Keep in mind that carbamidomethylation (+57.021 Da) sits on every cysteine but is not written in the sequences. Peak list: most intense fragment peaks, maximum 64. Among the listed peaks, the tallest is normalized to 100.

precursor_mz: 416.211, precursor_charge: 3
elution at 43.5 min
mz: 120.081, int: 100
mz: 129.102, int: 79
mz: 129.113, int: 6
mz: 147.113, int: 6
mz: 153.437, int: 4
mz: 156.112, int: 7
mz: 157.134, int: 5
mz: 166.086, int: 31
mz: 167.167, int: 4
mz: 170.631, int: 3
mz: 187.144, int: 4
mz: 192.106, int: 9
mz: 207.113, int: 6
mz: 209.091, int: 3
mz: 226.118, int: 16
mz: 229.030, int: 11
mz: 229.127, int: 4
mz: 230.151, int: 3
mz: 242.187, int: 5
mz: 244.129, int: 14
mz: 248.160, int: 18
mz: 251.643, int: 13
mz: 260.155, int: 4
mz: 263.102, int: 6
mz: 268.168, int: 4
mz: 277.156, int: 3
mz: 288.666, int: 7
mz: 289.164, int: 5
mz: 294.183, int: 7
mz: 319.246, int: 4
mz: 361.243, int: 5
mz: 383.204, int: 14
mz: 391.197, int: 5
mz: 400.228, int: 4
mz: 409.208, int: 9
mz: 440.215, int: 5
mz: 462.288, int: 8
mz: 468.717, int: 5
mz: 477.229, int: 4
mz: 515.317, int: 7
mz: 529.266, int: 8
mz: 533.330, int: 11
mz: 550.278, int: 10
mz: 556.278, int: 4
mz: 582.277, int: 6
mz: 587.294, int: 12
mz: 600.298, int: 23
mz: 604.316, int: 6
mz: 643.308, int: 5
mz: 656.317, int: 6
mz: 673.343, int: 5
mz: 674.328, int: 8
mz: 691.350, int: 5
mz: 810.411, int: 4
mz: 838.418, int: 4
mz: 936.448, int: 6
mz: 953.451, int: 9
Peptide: KRDFGSFDKF
Probability: 98%
Monoisotopic mass: 1245.6142 Da | Explained intensity: 47% | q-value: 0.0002 | Protein: Superoxide dismutase [Mn], mitochondrial (SOD2, P04179) | Taxon: Homo sapiens | Observed mass: 1245.611 Da | Order taken from the database: K1-D3, F4-G5
Assignments: 120.081 = imm. F; 166.086 = y1; 383.204 = b3-NH3; 244.129 = int. DK; 587.294 = b5-NH3; 409.208 = y3; 192.106 = b3-NH3++; 953.451 = b8; 674.328 = b6-NH3; 294.183 = y2; 129.113 = imm. R; 604.316 = b5; 263.102 = int. DF; 691.350 = b6; 643.308 = y5; 468.717 = b8-NH3++; 673.343 = b6-H2O; 391.197 = y3-H2O; 400.228 = b3; 556.278 = y4; 838.418 = b7; 477.229 = b8++; 277.156 = y2-NH3

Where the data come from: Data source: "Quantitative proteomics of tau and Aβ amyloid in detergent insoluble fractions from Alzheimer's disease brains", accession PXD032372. Sample: Homo sapiens. The digest was prepared with Lys-N. Spectra were recorded on Orbitrap Eclipse using HCD fragmentation.